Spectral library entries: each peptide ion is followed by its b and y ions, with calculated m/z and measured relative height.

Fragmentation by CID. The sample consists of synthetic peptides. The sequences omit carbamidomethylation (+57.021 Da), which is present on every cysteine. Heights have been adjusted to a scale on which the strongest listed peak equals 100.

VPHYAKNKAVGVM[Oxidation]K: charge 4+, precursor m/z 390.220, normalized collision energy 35
147.113	1	y1
167.597	1	b3²⁺
197.112	1	y3²⁺
197.128	1	b2
225.623	1	y4²⁺
232.799	1	b6³⁺
249.129	1	b4²⁺
270.813	1	b7³⁺
275.157	1	y5²⁺
284.648	1	b5²⁺
288.165	1	y8³⁺
294.148	1	y2
310.675	1	y6²⁺
313.512	1	b8³⁺
334.187	1	b3
337.191	1	b9³⁺
348.695	1	b6²⁺
354.543	1	y10³⁺
370.214	2	b10³⁺
374.723	6	y7²⁺
408.897	1	y11³⁺
422.244	1	b12³⁺
431.744	1	y8²⁺
450.238	2	y4
469.764	1	b8²⁺
471.255	1	b13³⁺
486.934	100	y13³⁺
495.792	1	y9²⁺
497.251	1	b4
505.283	1	b9²⁺
531.310	1	y10²⁺
549.307	1	y5
554.817	1	b10²⁺
568.288	1	b5
583.327	1	b11²⁺
612.842	4	y11²⁺
620.344	1	y6
632.862	1	b12²⁺
681.372	1	y12²⁺
696.383	1	b6
748.439	1	y7
862.482	1	y8
1061.614	1	y10

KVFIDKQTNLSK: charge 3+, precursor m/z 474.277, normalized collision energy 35
147.113	9	y1
174.118	1	y3²⁺
188.123	1	b3²⁺
228.171	7	b2
231.140	3	y4²⁺
234.145	8	y2
302.179	1	b5²⁺
345.693	10	y6²⁺
347.229	6	y3
366.226	3	b6²⁺
375.239	10	b3
409.740	51	y7²⁺
430.255	13	b7²⁺
461.272	13	y4
480.779	1	b8²⁺
488.323	16	b4
523.796	22	y9²⁺
537.801	3	b9²⁺
562.320	25	y5
594.343	7	b10²⁺
597.330	99	y10²⁺
603.350	27	b5
637.859	46	b11²⁺
646.864	100	y11²⁺
690.378	27	y6
731.445	12	b6
818.473	9	y7
859.504	1	b7
933.500	11	y8
960.551	1	b8
1046.584	1	y9
1074.594	1	b9

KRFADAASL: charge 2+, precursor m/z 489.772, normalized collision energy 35
132.102	1	y1
219.134	57	y2
252.158	1	b4²⁺
285.203	6	b2
290.171	3	y3
309.672	5	b5²⁺
345.190	14	b6²⁺
361.208	7	y4
380.709	52	b7²⁺
424.225	100	b8²⁺
432.272	3	b3
476.235	5	y5
503.309	10	b4
547.272	1	y6
618.336	53	b5
689.373	26	b6
694.341	2	y7
760.410	95	b7
847.442	14	b8
850.442	6	y8

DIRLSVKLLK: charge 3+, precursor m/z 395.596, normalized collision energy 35
147.113	22	y1
187.144	3	y3²⁺
193.113	1	b3²⁺
229.118	100	b2
251.192	3	y4²⁺
260.197	6	y2
293.171	3	b5²⁺
300.726	3	y5²⁺
344.242	5	y6²⁺
373.281	31	y3
385.219	7	b3
463.295	20	b8²⁺
478.834	9	y8²⁺
498.303	10	b4
501.376	12	y4
519.837	18	b9²⁺
535.376	3	y9²⁺
585.336	7	b5
600.444	2	y5
684.404	9	b6
687.476	1	y6
800.560	1	y7
812.499	3	b7
925.583	1	b8

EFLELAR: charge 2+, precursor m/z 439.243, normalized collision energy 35
175.119	12	y1
246.156	76	y2
277.118	5	b2
301.187	23	y5²⁺
359.240	100	y3
374.721	2	y6²⁺
390.202	4	b3
488.283	52	y4
519.245	2	b4
601.367	15	y5
632.329	1	b5
703.366	1	b6
748.435	1	y6

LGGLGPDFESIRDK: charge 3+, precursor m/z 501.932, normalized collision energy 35
147.113	1	y1
171.113	5	b2
228.134	6	b3
262.140	1	y2
266.166	1	y4²⁺
309.682	1	y5²⁺
341.218	5	b4
374.203	1	y6²⁺
398.240	2	b5
418.241	1	y3
447.738	4	y7²⁺
495.293	2	b6
505.251	1	y8²⁺
531.325	1	y4
553.777	10	y9²⁺
582.288	43	y10²⁺
610.320	8	b7
618.357	1	y5
621.828	1	b12²⁺
638.830	11	y11²⁺
667.341	82	y12²⁺
679.341	2	b13²⁺
695.852	100	y13²⁺
747.400	1	y6
757.388	1	b8
886.430	1	b9
894.468	1	y7
973.463	1	b10
1086.547	1	b11
1106.548	1	y9
1163.569	1	y10

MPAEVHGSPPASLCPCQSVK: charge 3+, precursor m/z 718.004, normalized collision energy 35
229.101	4	b2
246.181	4	y2
311.155	5	y5²⁺
333.157	4	b6²⁺
333.213	4	y3
359.681	44	y6²⁺
405.184	7	b8²⁺
429.180	11	b4
453.711	13	b9²⁺
461.272	10	y4
496.239	11	y8²⁺
502.237	11	b10²⁺
528.249	21	b5
539.755	12	y9²⁺
581.271	31	b12²⁺
621.302	10	y5
623.800	35	y11²⁺
637.814	46	b13²⁺
665.308	22	b6
672.326	100	y12²⁺
717.829	3	b14²⁺
722.329	1	b7
744.353	3	y14²⁺
766.355	14	b15²⁺
809.361	59	b8
812.882	9	y15²⁺
846.371	9	b16²⁺
862.416	11	y16²⁺
878.386	82	y7
906.414	14	b9
910.400	19	b17²⁺
926.938	4	y17²⁺
962.456	22	y18²⁺
991.470	7	y8
1003.450	32	b19²⁺
1003.467	32	b10
1010.983	22	y19²⁺
1074.504	23	b11
1078.502	27	y9
1149.539	3	y10
1161.536	19	b12
1246.592	10	y11
1274.620	13	b13
1434.650	3	b14

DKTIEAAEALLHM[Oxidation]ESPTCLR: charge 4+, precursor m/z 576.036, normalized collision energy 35
173.092	1	b3²⁺
175.119	6	y1
244.129	5	b2
275.144	1	y4²⁺
288.203	5	y2
294.155	3	b5²⁺
323.671	49	y5²⁺
329.674	5	b6²⁺
345.177	1	b3
365.193	11	b7²⁺
367.187	8	y6²⁺
420.534	17	y10³⁺
429.714	11	b8²⁺
448.234	13	y3
458.229	9	y11³⁺
458.261	9	b4
465.232	20	b9²⁺
481.908	9	y12³⁺
505.226	29	y8²⁺
521.774	33	b10²⁺
523.592	53	b14³⁺
524.922	6	y13³⁺
549.281	44	y4
572.280	1	y15³⁺
578.316	1	b11²⁺
587.304	15	b5
615.294	17	y16³⁺
618.636	9	b17³⁺
630.297	77	y10²⁺
646.334	100	y5
652.989	9	y17³⁺
658.341	29	b6
671.980	22	b18³⁺
686.671	35	y18³⁺
686.839	35	y11²⁺
720.364	19	b13²⁺
722.358	42	y12²⁺
729.370	30	y19³⁺
729.378	30	b7
733.366	19	y6
784.885	36	b14²⁺
786.879	30	y13²⁺
822.398	9	y14²⁺
828.401	75	b15²⁺
857.916	4	y15²⁺
858.420	14	b8
862.409	3	y7
922.438	4	y16²⁺
927.451	3	b17²⁺
929.457	14	b9
1007.466	1	b18²⁺
1009.444	1	y8
1029.503	1	y18²⁺
1042.542	2	b10
1064.008	1	b19²⁺
1093.551	1	y19²⁺
1146.503	1	y9
1155.626	1	b11

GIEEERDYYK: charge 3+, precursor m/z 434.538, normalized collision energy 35
147.113	1	y1
171.113	5	b2
237.123	1	y3²⁺
300.155	1	b3
310.176	1	y2
357.674	1	b6²⁺
372.687	1	y5²⁺
429.198	1	b4
437.209	1	y6²⁺
473.239	1	y3
496.720	1	b8²⁺
501.730	6	y7²⁺
558.241	2	b5
566.251	100	y8²⁺
578.251	1	b9²⁺
588.266	1	y4
622.793	1	y9²⁺
714.342	1	b6
744.367	1	y5
829.369	1	b7
873.410	1	y6
992.432	1	b8

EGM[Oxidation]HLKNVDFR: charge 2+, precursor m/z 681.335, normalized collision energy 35
322.187	100	y2
334.107	1	b3
356.676	1	b6²⁺
437.214	2	y3
471.166	2	b4
514.785	3	y8²⁺
536.283	1	y4
584.250	6	b5
588.303	3	y9²⁺
594.279	1	b10²⁺
616.814	13	y10²⁺
650.326	17	y5
712.345	2	b6
778.421	10	y6
826.388	1	b7
891.505	5	y7
925.456	2	b8
1028.564	2	y8
1040.483	60	b9
1175.599	1	y9
1187.551	1	b10
1232.620	1	y10

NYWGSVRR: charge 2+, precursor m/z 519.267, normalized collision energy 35
175.119	53	y1
259.164	3	y4²⁺
278.114	34	b2
287.675	6	y5²⁺
331.220	8	y2
380.714	91	y6²⁺
430.288	9	y3
432.212	3	b7²⁺
462.246	55	y7²⁺
464.193	50	b3
521.214	1	b4
574.342	65	y5
608.246	1	b5
707.315	3	b6
760.421	48	y6
863.416	100	b7
923.485	1	y7